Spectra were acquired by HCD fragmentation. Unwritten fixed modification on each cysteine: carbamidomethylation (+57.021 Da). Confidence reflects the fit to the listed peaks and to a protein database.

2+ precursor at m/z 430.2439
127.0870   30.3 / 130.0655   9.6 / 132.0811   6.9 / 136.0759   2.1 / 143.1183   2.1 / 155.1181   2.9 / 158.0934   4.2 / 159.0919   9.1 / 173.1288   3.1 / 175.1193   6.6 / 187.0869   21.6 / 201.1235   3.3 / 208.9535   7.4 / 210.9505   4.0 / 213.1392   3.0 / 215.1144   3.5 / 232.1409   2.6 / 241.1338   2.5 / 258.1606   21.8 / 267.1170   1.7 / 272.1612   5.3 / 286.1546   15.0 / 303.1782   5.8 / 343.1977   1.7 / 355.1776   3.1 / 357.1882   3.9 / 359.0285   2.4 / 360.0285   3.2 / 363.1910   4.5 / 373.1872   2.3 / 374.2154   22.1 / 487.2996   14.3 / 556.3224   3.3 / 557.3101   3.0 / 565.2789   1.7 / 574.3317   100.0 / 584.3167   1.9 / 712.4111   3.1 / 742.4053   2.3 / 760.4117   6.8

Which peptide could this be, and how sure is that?
- VWSIAAGR | 99%

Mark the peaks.
574.3317 is y6, 374.2154 is y4, 258.1606 is a2, 286.1546 is b2, 487.2996 is y5, 159.0919 is imm. W, 760.4117 is y7, 175.1193 is y1, 303.1782 is y3, 272.1612 is int SIA, 158.0934 is y1-17, 357.1882 is y4-17, 215.1144 is y2-17, 201.1235 is int SI, 556.3224 is y6-18, 173.1288 is int SI-28, 355.1776 is b3-18, 557.3101 is b5, 232.1409 is y2, 742.4053 is y7-18, 373.1872 is b3, 343.1977 is int SIAA

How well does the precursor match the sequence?
Calc. m/z 430.2429, error +2.4 ppm.

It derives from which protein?
Alsin (ALS2, Q96Q42), residues 612 to 619.

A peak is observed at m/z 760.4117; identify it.
m/z 760.4117 represents y7, namely the last 7 residues (WSIAAGR), charge 1+.